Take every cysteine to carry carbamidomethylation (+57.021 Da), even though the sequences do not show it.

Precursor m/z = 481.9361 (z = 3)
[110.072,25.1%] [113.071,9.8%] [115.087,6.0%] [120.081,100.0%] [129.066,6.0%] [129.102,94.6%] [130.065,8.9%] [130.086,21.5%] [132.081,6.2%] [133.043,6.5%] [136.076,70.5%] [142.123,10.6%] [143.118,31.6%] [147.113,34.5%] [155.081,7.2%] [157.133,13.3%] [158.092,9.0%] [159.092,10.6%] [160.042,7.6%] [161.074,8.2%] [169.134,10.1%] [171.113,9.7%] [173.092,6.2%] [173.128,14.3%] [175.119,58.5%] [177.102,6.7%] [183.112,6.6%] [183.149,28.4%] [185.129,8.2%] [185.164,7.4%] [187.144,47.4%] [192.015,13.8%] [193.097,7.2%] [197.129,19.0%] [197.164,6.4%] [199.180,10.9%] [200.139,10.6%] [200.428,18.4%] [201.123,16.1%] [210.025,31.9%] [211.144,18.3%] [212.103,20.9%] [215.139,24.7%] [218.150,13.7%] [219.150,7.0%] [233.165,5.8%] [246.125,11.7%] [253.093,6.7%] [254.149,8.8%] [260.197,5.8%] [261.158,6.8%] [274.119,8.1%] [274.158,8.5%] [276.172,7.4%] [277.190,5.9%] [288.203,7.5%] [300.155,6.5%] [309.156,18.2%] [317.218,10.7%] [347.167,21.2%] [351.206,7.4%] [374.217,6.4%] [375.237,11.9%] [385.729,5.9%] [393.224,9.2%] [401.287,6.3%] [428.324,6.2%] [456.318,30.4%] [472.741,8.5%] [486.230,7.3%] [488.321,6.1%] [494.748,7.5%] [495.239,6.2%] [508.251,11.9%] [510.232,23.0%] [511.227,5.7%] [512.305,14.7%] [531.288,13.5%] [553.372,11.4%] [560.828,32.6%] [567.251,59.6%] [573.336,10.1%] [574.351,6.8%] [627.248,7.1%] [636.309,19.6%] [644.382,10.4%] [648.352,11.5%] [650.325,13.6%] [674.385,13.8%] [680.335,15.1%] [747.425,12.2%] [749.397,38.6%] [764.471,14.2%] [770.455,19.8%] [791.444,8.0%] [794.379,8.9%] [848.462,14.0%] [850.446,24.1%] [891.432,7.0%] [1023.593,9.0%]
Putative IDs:
1) KLTIPPNLGYGDR | secure, 99%
Formula: C65H106N18O19
Theoretical neutral mass: 1442.7882 Da
Precursor error: -1.2 ppm
Backbone bonds with an ion: 8 of 12
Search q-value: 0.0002
Protein: peptidylprolyl isomerase (GEV33_013097, A0A8J6L2Y3)
Location: 354-366
Order taken from the database: K1-I4, G11-D12
Identified fragments:
* 175.119 = y1
* 347.167 = y3
* 510.232 = y4
* 567.251 = y5
* 680.335 = y6
* 794.379 = y7
* 891.432 = y8
* 494.748 = y9 2+
* 456.318 = b4
* 553.372 = b5
* 277.190 = b5 2+
* 764.471 = b7
* 158.092 = y1-NH3
* 486.230 = y9-NH3 2+
* 428.324 = a4
* 309.156 = internal-PPN
* 136.076 = immonium Y

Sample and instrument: Source species: Tenebrio molitor. Experimental condition: material: ovary; time: 1 days post-eclosion. The digestion used trypsin. Measured on Q Exactive HF (HCD).